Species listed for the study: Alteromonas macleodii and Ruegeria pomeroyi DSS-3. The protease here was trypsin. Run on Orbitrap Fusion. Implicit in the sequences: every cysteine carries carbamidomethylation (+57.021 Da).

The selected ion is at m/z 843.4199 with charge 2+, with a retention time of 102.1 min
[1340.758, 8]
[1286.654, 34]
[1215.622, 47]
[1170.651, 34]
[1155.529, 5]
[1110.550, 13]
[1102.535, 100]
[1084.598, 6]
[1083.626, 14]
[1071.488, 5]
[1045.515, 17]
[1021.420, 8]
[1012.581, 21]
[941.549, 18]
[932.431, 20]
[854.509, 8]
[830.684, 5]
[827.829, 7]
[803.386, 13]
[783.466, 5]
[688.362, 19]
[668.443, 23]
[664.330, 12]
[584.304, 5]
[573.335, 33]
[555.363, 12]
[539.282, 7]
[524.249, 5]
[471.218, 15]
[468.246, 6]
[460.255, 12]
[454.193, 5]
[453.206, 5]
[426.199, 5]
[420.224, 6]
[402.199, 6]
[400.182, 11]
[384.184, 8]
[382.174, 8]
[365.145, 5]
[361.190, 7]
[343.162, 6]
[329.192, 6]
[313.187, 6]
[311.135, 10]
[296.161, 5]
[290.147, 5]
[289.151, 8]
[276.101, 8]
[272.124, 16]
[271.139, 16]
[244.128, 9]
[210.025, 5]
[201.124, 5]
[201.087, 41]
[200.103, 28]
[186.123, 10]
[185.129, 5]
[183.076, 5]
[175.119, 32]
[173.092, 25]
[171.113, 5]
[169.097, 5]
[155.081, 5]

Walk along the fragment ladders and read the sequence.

The precursor has m/z 843.4199 and charge 2+, which gives a neutral mass of 1684.825 Da.

y series | from C-terminus | start H2O + H+ (19.018):
y1 175.119: +156.101 = R
y2 290.147: +115.028 = D
y4 460.255: +170.108 = possibly A + V, or G + L/I (order not shown)
y5 573.335: +113.080 = L/I
y6 688.362: +115.027 = D
y7 803.386: +115.024 = D
y8 932.431: +129.045 = E
y9 1045.515: +113.084 = L/I
y10 1102.535: +57.020 = G
y11 1215.622: +113.087 = L/I
y12 1286.654: +71.032 = A
Step from the last y ion to MH+: 399.18 = a stretch that the mass alone does not identify

b series | from N-terminus | start H+ (1.007):
b2 201.087: +200.080 = possibly A + E (order not shown)
b3 272.124: +71.037 = A
b4 400.182: +128.058 = Q
b5 471.218: +71.036 = A
b6 584.304: +113.086 = L/I

Sequence with mass gaps: [gap 200.080]AQALGLEDDL[gap 170.108]DR. L stands for leucine or isoleucine, which have the same mass.

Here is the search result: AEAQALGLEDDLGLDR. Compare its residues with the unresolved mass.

AE accounts for the 200.080 gap (calc. 200.080).
GL accounts for the 170.108 gap (calc. 170.106).
Peptide mass: 1684.827 Da (calculated).

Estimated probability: 0.99
Annotated peaks: LG internal (171.113), a2+ (173.092), y1+ (175.119), b2-H2O+ (183.076), AL internal (185.129), AQ internal (200.103), b2+ (201.087), a3+ (244.128), AQA internal (271.139), b3+ (272.124), y2+ (290.147), QAL internal (313.187), b4-H2O+ (382.174), b4+ (400.182), b5-H2O+ (453.206), b5-NH3+ (454.193), y4+ (460.255), b5+ (471.218), y5+ (573.335), b6+ (584.304), y6+ (688.362), y7+ (803.386), y8+ (932.431), y9+ (1045.515), y10+ (1102.535), y11+ (1215.622), y12+ (1286.654)